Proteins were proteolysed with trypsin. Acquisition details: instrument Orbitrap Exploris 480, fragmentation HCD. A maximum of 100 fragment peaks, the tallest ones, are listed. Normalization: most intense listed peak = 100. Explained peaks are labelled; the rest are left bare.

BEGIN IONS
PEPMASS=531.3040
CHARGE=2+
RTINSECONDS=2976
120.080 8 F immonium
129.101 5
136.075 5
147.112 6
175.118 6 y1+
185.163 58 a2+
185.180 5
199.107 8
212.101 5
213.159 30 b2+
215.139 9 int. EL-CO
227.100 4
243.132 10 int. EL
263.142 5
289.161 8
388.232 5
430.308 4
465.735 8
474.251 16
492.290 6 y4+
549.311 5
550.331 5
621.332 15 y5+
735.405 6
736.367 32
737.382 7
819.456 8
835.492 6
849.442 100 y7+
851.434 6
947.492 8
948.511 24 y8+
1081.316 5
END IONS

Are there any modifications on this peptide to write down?
No, there is none to report.

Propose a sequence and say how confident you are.
* IVLDELGFR: almost certain

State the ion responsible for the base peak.
The peak at m/z 849.442 is y7+: the last 7 residues (LDELGFR), charge 1+.

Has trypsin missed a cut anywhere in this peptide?
None were missed.

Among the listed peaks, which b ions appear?
b2.

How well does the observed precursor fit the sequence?
The theoretical m/z is 531.3031, which gives an error of +1.6 ppm.